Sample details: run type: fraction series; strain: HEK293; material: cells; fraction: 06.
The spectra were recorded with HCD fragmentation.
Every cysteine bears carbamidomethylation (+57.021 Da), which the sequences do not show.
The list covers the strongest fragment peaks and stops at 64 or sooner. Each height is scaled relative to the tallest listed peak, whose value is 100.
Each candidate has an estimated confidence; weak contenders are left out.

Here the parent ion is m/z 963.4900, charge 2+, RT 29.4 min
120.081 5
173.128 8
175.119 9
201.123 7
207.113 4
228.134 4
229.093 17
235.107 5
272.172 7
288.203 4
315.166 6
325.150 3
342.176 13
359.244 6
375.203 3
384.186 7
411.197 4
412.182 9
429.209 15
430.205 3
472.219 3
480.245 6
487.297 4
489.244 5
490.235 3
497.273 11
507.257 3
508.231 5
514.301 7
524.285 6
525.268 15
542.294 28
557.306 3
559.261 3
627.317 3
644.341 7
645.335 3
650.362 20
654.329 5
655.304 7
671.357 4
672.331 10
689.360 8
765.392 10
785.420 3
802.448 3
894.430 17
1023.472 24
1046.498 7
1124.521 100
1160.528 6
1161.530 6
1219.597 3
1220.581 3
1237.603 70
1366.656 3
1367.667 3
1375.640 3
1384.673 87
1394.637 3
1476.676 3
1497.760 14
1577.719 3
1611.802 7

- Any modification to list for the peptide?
  None.

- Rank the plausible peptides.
  SLNNLFITEEDYQALR, 0.99

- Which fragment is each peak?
  1124.52 is y9, 1384.67 is y11, 1237.60 is y10, 542.29 is b5, 1023.47 is y8, 650.36 is y5, 894.43 is y7, 229.09 is int NN, 525.27 is b5-NH3, 429.21 is b4, 1497.76 is y12, 342.18 is int LNN, 765.39 is y6, 672.33 is b6-NH3, 175.12 is y1, 412.18 is b4-NH3, 173.13 is a2, 689.36 is b6, 514.30 is a5, 201.12 is b2, 1611.80 is y13, 524.29 is b5-H2O, 315.17 is b3, 359.24 is y3, 120.08 is imm(F), 489.24 is int NNLF, 411.20 is b4-H2O, 671.36 is b6-H2O, 228.13 is int LN, 288.20 is y2, 487.30 is y4, 1219.60 is y10-H2O, 1367.67 is y11-H2O isotope, 1220.58 is y10-NH3, 785.42 is b7-NH3, 375.20 is int NLF, 802.45 is b7, 1366.66 is y11-H2O

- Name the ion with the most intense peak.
  Ion: y9. m/z: 1124.521. Corresponds to the last 9 residues (TEEDYQALR), charge 1+.

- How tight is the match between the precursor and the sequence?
  We calculate m/z 963.4838, so the error is +6.4 ppm.

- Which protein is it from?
  Clathrin heavy chain 1 (CLTC, Q00610), residues 1466 to 1481.